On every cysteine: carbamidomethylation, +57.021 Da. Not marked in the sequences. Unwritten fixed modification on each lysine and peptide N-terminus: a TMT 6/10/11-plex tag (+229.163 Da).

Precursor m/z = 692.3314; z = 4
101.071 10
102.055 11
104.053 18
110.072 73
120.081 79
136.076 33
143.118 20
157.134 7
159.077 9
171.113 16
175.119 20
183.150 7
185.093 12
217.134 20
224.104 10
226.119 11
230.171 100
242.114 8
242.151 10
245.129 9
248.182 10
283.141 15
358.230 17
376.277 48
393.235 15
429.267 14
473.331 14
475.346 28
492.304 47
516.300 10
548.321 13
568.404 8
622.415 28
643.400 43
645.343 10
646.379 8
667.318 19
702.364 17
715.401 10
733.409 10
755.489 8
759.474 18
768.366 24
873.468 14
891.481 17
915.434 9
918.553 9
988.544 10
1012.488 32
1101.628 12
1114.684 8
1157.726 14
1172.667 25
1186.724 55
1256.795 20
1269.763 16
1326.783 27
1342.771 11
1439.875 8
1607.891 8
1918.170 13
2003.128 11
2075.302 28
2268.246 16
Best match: YVPGSASMGTTMAGVDPFTGNSAYR (confidence 90%)
Modifications: only the fixed ones
Theoretical neutral mass: 2765.2992 Da
Mass error: -1.0 ppm
Share of listed intensity explained: 37%
Species: Homo sapiens
Neutral mass: 2765.296 Da
Labelled peaks:
101.071 10 none
102.055 11 none
104.053 18 immonium M
110.072 73 none
120.081 79 immonium F
136.076 33 immonium Y
143.118 20 none
157.134 7 none
159.077 9 none
171.113 16 none
175.119 20 y1
183.150 7 none
185.093 12 none
217.134 20 none
224.104 10 internal PGS-18
226.119 11 none
230.171 100 whole tag
242.114 8 internal PGS
242.151 10 none
245.129 9 none
248.182 10 none
283.141 15 none
358.230 17 none
376.277 48 none
393.235 15 b1
429.267 14 none
473.331 14 none
475.346 28 none
492.304 47 b2
516.300 10 none
548.321 13 none
568.404 8 none
622.415 28 none
643.400 43 none
645.343 10 none
646.379 8 b4
667.318 19 y6
702.364 17 none
715.401 10 b5-18
733.409 10 b5
755.489 8 none
759.474 18 none
768.366 24 y7
873.468 14 b7-18
891.481 17 b7
915.434 9 y8
918.553 9 none
988.544 10 none
1012.488 32 y9
1101.628 12 none
1114.684 8 none
1157.726 14 none
1172.667 25 none
1186.724 55 none
1256.795 20 none
1269.763 16 none
1326.783 27 none
1342.771 11 none
1439.875 8 none
1607.891 8 none
1918.170 13 none
2003.128 11 none
2075.302 28 none
2268.246 16 none

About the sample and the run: Organism: Homo sapiens. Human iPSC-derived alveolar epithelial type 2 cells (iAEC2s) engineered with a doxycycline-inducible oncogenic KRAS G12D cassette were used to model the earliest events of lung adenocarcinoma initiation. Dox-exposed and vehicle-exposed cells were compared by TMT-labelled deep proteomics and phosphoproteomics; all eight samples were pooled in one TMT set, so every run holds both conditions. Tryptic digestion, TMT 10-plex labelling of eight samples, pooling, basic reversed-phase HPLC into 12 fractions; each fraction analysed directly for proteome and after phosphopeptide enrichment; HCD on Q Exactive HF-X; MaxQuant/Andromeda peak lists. The sample: strain: iPSC line with NKX2-1 GFP and SFTPC tdTomato reporters; material: iPSC-derived alveolar epithelial type 2 cells; genotype: doxycycline-inducible KRAS G12D in AAVS1; extract: whole proteome; tmt mix: doxycycline vs vehicle. Cleaved with trypsin. Spectra from Q Exactive HF-X. Multiply charged fragments may be listed at their singly charged m/z, since the data were charge-deconvoluted.